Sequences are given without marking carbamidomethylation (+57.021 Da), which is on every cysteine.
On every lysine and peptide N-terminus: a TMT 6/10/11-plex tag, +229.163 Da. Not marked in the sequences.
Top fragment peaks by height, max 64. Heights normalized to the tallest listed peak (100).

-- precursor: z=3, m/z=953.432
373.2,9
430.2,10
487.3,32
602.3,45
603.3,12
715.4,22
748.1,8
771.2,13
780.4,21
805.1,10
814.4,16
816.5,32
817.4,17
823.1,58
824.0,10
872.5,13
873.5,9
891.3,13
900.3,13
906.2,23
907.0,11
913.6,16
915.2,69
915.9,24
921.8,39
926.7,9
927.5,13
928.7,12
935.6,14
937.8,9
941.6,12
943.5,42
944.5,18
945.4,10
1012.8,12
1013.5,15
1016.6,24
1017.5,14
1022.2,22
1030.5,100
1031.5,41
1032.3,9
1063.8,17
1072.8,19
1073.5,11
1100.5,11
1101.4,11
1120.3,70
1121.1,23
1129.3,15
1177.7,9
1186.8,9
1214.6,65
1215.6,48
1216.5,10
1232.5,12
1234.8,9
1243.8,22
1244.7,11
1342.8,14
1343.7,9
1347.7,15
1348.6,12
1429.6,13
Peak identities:
y3: 373.2
y4: 430.2
y5: 487.3
y6: 602.3
y7: 715.4
y8: 816.5
y10: 1016.6
y12: 1232.5
y13: 1347.7
y16++: 823.1
y18++: 915.2
b5: 780.4
b6: 943.5
b7: 1030.5
b9: 1214.6
b15++: 921.8
b17++: 1022.2
b18++: 1072.8
b19++: 1129.3
b20++: 1186.8
b22++: 1243.8
b24++: 1342.8
y9-H2O: 927.5
b13-H2O++: 805.1
b19-H2O++: 1120.3
b20-H2O++: 1177.7
b22-H2O++: 1234.8
y6 M+1: 603.3
y8 M+1: 817.4
b6 M+1: 944.5
y10 M+1: 1017.5
b7 M+1: 1031.5
b9 M+1: 1215.6
y13 M+1: 1348.6
Proposed sequence: SSCSEYSPSPSLDSEAETLDGGPTR - 0.99
Mods: only the fixed ones
Explained intensity: 72%
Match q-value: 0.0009
Protein match: Protein bassoon (Bsn, O88737)
Residues: 1131-1155
Organism: Mus musculus
Neutral mass: 2857.274 Da
Residues whose order the peaks leave open: S1-E5, P8-S9, P10-L12, S14-E15, A16-E17, P23-T24

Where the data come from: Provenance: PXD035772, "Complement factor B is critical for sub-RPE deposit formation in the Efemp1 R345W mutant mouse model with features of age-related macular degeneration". organism=Mus musculus. Enzyme used for proteolysis: trypsin. Acquired on Orbitrap Fusion Lumos with CID. Expect fragment mass errors of up to 0.5 m/z.